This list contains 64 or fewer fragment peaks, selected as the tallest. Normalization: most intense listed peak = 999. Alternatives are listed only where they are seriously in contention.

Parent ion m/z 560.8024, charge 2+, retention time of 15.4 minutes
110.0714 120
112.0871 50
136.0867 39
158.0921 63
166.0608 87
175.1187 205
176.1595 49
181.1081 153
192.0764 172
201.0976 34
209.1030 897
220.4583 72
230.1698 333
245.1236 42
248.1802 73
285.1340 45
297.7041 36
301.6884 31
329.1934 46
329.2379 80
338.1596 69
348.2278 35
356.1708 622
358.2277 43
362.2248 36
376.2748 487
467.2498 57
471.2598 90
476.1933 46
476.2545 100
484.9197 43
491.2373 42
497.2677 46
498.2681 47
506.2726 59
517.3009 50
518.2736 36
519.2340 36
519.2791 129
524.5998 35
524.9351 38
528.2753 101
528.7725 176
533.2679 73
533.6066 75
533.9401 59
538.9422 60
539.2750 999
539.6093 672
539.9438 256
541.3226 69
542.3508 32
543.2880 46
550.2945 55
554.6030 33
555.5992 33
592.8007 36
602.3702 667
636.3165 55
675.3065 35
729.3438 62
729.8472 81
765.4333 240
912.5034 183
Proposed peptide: AHFYPEK[TMT6plex] (probable, 90%)
Molecular formula: C51[13C]4H78N11[15N]O13
Error: -1.2 ppm
Explained intensity: 43%
Residues the ladder does not order: A1-H2, P5-E6
Assignments: imm H (110.0714) | a2 (181.1081) | b2 (209.1030) | cleaved tag (230.1698) | b3-H2O (338.1596) | b3 (356.1708) | y1 (376.2748) | a4 (491.2373) | b4 (519.2340) | y3 (602.3702) | y4 (765.4333) | y5 (912.5034)

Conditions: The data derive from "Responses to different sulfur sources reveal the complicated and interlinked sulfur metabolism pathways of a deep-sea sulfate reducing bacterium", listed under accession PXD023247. The sample was prepared from Oceanidesulfovibrio marinus. Sample details: run type: fraction series; strain: CS1; material: cells. The proteins had been digested by trypsin. The peptide ions were fragmented by HCD; the mass spectrometer was Q Exactive Plus.